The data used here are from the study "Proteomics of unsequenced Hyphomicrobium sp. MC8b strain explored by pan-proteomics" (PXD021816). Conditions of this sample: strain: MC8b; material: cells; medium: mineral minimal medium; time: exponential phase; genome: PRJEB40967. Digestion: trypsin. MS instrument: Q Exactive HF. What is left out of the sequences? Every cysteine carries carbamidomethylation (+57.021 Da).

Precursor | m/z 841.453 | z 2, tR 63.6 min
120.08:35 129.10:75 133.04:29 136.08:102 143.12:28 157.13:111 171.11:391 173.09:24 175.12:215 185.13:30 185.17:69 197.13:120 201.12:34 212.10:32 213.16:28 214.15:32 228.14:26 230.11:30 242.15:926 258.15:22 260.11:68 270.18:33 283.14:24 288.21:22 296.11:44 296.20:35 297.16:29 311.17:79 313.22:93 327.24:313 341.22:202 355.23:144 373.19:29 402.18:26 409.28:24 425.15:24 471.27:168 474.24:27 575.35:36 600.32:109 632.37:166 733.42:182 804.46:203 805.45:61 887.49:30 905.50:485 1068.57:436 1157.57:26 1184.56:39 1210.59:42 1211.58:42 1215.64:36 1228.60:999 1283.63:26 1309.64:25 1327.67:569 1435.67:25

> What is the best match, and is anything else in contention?
LGAIVCYTATGSTVLR (99%)

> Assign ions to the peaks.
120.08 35 ?
129.10 75 ?
133.04 29 imm C(cam)
136.08 102 imm Y
143.12 28 a2
157.13 111 int AI-CO
171.11 391 b2
173.09 24 int TA
175.12 215 y1
185.13 30 int AI
185.17 69 int IV-CO
197.13 120 ?
201.12 34 int TV
212.10 32 int ATG-H2O
213.16 28 int IV
214.15 32 a3
228.14 26 ?
230.11 30 int ATG
242.15 926 b3
258.15 22 ?
260.11 68 int VC
270.18 33 ?
283.14 24 ?
288.21 22 y2
296.11 44 ?
296.20 35 ?
297.16 29 ?
311.17 79 ?
313.22 93 ?
327.24 313 a4
341.22 202 int GAIV
355.23 144 b4
373.19 29 ?
402.18 26 ?
409.28 24 ?
425.15 24 int CYT
471.27 168 ?
474.24 27 ?
575.35 36 y5
600.32 109 ?
632.37 166 y6
733.42 182 y7
804.46 203 y8
805.45 61 ?
887.49 30 y9-H2O
905.50 485 y9
1068.57 436 y10
1157.57 26 ?
1184.56 39 ?
1210.59 42 y11-H2O
1211.58 42 y11-NH3
1215.64 36 ?
1228.60 999 y11
1283.63 26 ?
1309.64 25 ?
1327.67 569 y12
1435.67 25 ?

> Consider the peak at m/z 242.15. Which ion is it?
The peak at m/z 242.15 belongs to b3, i.e. the first 3 residues (LGA), charge 1+.

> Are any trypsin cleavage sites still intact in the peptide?
Count: 0.

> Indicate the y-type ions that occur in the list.
y1, y2, y5, y6, y7, y8, y9, y10, y11 and y12.